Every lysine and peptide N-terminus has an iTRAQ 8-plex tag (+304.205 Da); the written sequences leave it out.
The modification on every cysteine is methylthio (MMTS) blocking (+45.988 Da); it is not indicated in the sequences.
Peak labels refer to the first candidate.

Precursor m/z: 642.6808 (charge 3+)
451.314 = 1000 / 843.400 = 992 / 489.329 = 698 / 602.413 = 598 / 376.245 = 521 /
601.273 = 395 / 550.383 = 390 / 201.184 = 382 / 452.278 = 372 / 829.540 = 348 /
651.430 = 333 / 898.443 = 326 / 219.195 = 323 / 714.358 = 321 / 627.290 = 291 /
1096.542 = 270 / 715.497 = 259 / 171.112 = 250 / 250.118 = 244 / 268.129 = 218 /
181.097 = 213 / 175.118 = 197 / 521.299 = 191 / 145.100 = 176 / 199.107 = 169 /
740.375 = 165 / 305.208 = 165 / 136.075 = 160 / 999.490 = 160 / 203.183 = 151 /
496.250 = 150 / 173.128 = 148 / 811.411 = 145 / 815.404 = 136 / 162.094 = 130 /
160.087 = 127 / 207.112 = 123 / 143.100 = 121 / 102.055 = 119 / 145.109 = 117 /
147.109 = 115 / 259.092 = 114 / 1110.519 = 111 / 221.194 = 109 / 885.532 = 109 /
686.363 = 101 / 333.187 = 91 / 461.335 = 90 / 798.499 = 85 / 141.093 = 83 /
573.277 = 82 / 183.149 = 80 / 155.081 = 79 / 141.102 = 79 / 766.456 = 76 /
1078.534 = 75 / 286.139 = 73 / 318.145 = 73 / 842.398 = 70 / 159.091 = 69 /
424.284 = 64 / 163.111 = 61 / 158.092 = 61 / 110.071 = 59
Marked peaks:
m/z 451.314: y1
m/z 550.383: y2
m/z 651.430: y3
m/z 798.499: y4
m/z 885.532: y5
m/z 452.278: b1
m/z 601.273: b2
m/z 714.358: b3
m/z 843.400: b4
m/z 1110.519: b7-H2O
m/z 424.284: a1
m/z 573.277: a2
m/z 686.363: a3
m/z 815.404: a4
m/z 268.129: int PTS-H2O
m/z 286.139: int PTS
m/z 102.055: imm E
Shortlist:
#1 FCLEPTSFTVK (very strong, 99%)
Modified residues: only the fixed ones
Formula: C74[13C]14H140N18[15N]2O23S2
Calculated mass: 1925.0252 Da
Bonds covered: 9 of 10
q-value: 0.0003
Precursor neutral mass: 1925.021 Da
Residues the ladder does not order: P5-T6
Likely also present: AILLNPTSAIMYGTR, 3+, precursor 642.36. Ions: y1 175.118, y3 333.187, b2 489.329, y4 496.250, b3 602.413, y5 627.290, b4 715.497, y6 740.375, y7 811.411, b5 829.540, y8 898.443, y9 999.490, y10 1096.542

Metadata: Organism(s): Triticum aestivum. Conditions of this sample: strain: near-isogenic line pair qDSI.4B.1-8; material: flag leaf; time: 7 days after anthesis; fraction: 8. enzyme=trypsin. Measurements were performed with Q Exactive HF as the instrument.